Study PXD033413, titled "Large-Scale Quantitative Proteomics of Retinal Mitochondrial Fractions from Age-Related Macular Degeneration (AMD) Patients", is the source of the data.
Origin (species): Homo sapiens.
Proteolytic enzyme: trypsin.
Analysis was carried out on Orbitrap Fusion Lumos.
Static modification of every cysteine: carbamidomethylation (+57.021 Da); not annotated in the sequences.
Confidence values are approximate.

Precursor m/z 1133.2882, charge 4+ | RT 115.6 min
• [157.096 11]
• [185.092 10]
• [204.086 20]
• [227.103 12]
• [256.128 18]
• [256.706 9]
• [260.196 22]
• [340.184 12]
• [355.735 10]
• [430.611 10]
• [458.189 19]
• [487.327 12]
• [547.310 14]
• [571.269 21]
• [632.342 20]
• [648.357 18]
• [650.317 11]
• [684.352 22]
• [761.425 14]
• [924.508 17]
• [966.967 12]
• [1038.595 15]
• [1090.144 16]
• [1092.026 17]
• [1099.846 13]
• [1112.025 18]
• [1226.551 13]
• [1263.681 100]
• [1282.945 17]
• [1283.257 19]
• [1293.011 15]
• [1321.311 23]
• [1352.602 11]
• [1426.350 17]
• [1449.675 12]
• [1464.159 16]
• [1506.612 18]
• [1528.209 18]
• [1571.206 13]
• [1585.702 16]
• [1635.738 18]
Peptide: SPASDLLSFDSNKIESEEVYHGTMEEDKQPEIYLTATDLK
Certainty: 90%
Alternative assignments: none found
Modifications: none; Chemical formula: C197H305N47O73S; Precursor error: -1.8 ppm; Intensity explained: 49%; Bonds covered: 11 of 39; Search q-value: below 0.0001; Protein match: Interphotoreceptor matrix proteoglycan 1 (IMPG1, Q17R60); Order taken from the database: S1-P2, S4-D5, S8-I14, E15-Q29, P30-I32, Y33-L34, A36-D38, L39-K40
Explained peaks: {"260.20": "y2", "547.31": "y5", "648.36": "y6", "924.51": "y8", "1263.68": "y11", "632.34": "y11++", "1528.21": "y26++", "1282.95": "y33+++", "185.09": "b2", "256.13": "b3", "458.19": "b5", "571.27": "b6", "684.35": "b7", "157.10": "a2", "227.10": "internal PE", "340.18": "internal PEI"}